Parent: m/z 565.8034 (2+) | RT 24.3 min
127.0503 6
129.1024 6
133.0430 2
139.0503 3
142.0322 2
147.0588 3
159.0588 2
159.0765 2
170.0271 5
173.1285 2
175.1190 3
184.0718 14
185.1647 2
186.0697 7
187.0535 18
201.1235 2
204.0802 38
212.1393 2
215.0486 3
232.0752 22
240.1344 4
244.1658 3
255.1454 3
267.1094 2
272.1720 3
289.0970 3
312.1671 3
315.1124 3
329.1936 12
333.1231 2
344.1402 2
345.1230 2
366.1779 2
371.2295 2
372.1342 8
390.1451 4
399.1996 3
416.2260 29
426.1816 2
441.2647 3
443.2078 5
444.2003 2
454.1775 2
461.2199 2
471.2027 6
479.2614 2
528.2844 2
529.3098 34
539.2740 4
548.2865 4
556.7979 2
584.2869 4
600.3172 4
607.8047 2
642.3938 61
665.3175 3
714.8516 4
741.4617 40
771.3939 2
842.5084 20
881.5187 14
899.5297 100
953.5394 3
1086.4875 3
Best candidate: GC[Propionamide]GTVLLSGPR (prob. 0.75)
Measured neutral mass: 1129.592 Da
Explained peaks:
- y9+, 899.5297
- y6+, 642.3938
- y7+, 741.4617
- a2+, 204.0802
- y5+, 529.3098
- y4+, 416.2260
- b2+, 232.0752
- y8+, 842.5084
- y9-H2O+, 881.5187
- y3+, 329.1936
- b4-H2O+, 372.1342
- b5-H2O+, 471.2027
- b6-H2O+, 584.2869
- b4+, 390.1451
- b3+, 289.0970
- y2+, 272.1720
- y4-NH3+, 399.1996
- internal-C[Propionamide]GT-H2O, 315.1124
- y2-NH3+, 255.1454
- y9-H2O++, 441.2647
- y3-NH3+, 312.1671
- y1+, 175.1190
- precursor-H2O++, 556.7979
- internal-C[Propionamide]GT, 333.1231
- internal-TV-CO, 173.1285
- y10-H2O++, 528.2844
- internal-GT, 159.0765
- internal-GTVL, 371.2295
- internal-TV, 201.1235

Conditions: The sample was sourced from Homo sapiens. Flag immunoprecipitation-mass spectrometry was used to find proteins that interact with CDK4, seeking deubiquitinases that control CDK4 stability. HEK-293T cells were transfected with Flag-tagged CDK4 or an empty Flag vector and the anti-Flag pull-downs were compared. Sample details: strain: HEK-293T; material: cells; genotype: Flag-CDK4 overexpression; treatment: anti-Flag immunoprecipitation; time: 48 h after transfection; extract: Flag M2-agarose pull-down, SDS-PAGE. Protein digestion was performed with trypsin. Instrument: Orbitrap Fusion Lumos; fragmentation: HCD.